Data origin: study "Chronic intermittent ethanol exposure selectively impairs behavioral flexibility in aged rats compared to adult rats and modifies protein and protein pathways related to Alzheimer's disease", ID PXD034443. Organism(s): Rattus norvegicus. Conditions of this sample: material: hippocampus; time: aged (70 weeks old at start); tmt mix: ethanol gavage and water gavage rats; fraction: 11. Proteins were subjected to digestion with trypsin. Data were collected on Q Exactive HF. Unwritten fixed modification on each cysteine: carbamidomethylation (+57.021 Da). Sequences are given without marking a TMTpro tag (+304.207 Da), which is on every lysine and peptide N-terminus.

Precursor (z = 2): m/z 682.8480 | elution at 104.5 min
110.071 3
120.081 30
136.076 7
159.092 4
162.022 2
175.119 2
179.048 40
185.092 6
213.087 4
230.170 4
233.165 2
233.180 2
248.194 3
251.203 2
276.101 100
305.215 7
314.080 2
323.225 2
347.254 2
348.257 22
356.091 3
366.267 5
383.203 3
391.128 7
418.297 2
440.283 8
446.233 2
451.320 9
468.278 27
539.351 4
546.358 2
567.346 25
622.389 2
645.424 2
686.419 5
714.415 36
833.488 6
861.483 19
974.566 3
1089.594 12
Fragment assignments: [(179.048, "y1+"), (276.101, "y2+"), (391.128, "y3+"), (468.278, "b1+"), (567.346, "b2+"), (714.415, "b3+"), (861.483, "b4+"), (974.566, "b5+"), (1089.594, "b6+"), (440.283, "a1+"), (539.351, "a2+"), (686.419, "a3+"), (833.488, "a4+"), (185.092, "internal-DP-CO"), (213.087, "internal-DP"), (120.081, "imm(F)"), (136.076, "imm(Y)"), (305.215, "tag ion")]
Candidates: {"YVFFLDPC": "confident"}
Precursor mass error: +0.5 ppm | Intensity explained: 81% | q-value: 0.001 | Source protein: Choline transporter-like protein 1 (Slc44a1, Q8VII6) | Residues: 90-97 | Precursor neutral mass: 1363.681 Da